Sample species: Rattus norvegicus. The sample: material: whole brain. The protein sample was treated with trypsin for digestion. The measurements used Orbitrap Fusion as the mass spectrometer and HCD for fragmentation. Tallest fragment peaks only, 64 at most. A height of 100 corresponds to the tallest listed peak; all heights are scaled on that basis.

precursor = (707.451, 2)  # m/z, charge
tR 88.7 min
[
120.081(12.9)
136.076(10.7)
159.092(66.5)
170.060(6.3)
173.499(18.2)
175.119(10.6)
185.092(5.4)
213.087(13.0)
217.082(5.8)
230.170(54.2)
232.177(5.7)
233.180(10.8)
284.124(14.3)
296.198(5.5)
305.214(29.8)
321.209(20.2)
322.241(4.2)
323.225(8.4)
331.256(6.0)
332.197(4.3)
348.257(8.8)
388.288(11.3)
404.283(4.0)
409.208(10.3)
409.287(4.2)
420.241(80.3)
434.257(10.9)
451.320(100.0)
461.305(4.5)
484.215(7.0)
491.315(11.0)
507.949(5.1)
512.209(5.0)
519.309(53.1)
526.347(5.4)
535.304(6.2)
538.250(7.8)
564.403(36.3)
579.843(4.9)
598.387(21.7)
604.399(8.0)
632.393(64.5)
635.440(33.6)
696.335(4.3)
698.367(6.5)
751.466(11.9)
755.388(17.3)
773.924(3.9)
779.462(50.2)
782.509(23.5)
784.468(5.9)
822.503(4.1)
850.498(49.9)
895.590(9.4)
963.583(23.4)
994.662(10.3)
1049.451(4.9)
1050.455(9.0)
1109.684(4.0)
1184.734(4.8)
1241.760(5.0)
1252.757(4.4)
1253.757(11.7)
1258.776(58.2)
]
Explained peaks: 451.320 y(1)+ +K(tmtpro), 564.403 y(2)+ +I, 635.440 y(3)+ +A, 782.509 y(4)+ +F, 895.590 y(5)+ +L, 994.662 y(6)+ +V, 420.241 b(1)+ +(tmtpro)-D, 519.309 b(2)+ +V, 632.393 b(3)+ +L, 779.462 b(4)+ +F, 850.498 b(5)+ +A, 963.583 b(6)+ +I, 491.315 a(2)+, 604.399 a(3)+, 751.466 a(4)+, 822.503 a(5)+, 332.197 int. LFA, 120.081 imm F, 305.214 tag ion
Proposed peptide: (tmtpro)-DVLFAIK(tmtpro) (0.99)
Modified residues: a TMTpro tag on the N-terminus and a TMTpro tag on K7
Elemental formula: C55[13C]14H114N10[15N]4O16
Theoretical neutral mass: 1412.8888 Da
Bonds covered: 6 of 6
Species: Rattus norvegicus
Observed mass: 1412.887 Da
Residues the ladder does not order: none